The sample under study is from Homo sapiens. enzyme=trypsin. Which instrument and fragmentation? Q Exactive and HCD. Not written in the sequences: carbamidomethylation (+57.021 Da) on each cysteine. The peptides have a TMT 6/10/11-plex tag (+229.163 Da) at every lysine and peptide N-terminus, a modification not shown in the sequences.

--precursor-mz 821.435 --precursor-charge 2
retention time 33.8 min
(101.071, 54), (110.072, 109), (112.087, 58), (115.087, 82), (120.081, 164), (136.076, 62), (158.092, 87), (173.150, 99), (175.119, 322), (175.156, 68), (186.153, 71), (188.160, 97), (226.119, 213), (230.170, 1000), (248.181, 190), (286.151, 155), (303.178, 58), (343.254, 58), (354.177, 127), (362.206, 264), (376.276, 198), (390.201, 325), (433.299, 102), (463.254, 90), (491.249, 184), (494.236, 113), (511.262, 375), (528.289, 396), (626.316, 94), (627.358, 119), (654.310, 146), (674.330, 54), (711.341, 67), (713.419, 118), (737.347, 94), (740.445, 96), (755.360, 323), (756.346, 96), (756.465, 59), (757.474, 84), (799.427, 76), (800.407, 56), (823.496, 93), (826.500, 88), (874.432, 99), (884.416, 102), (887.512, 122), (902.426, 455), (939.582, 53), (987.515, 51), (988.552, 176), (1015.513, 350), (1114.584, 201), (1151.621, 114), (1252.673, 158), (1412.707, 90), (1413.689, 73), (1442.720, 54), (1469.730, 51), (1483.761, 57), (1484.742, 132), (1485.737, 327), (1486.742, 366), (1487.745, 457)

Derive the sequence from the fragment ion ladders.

For precursor m/z 821.435 and charge 2+: neutral mass 1640.855 Da.

From a start of water plus a proton (19.018), the y ions read from the C-terminal end:
y1 175.119: +156.101 = R
y2 303.178: +128.059 = Q
y4 528.289: +225.111 = tentatively P + Q, order unknown
y5 627.358: +99.069 = V
y6 740.445: +113.087 = L/I
y7 887.512: +147.067 = F
y8 988.552: +101.040 = T
y9 1151.621: +163.069 = Y
y10 1252.673: +101.052 = T
Last y ion to whole peptide (MH+): 389.19 = C(+57.02) with the terminal +229.16

Series: b; read from: N-terminus; start: a proton (1.007):
b1 390.201: +389.194 = C(+57.02) with the terminal +229.16
b2 491.249: +101.048 = T
b3 654.310: +163.061 = Y
b4 755.360: +101.050 = T
b5 902.426: +147.066 = F
b6 1015.513: +113.087 = L/I
b7 1114.584: +99.071 = V

Result: CTYTFLV[225.111 Da]QR, incomplete where a mass is shown. L stands for leucine or isoleucine, which have the same mass.

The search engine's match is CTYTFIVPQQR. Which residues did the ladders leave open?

225.111: PQ, 225.111 by calculation
Its calculated mass is 1640.855 Da, and the precursor gives 1640.855.

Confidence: firm
Assignments: 230.170 intact tag, 902.426 b5, 528.289 y4, 511.262 y4-NH3, 1015.513 b6, 390.201 b1, 755.360 b4, 175.119 y1, 362.206 a1, 226.119 PQ internal, 1114.584 b7, 491.249 b2, 988.552 y8, 120.081 imm. F, 1252.673 y10, 286.151 y2-NH3, 654.310 b3, 354.177 PQQ internal, 887.512 y7, 627.358 y5, 1151.621 y9, 884.416 b5-H2O, 874.432 a5, 740.445 y6, 737.347 b4-H2O, 626.316 a3, 463.254 a2, 158.092 y1-NH3, 136.076 imm. Y, 303.178 y2, 112.087 imm. R-NH3, 101.071 imm. Q, 987.515 a6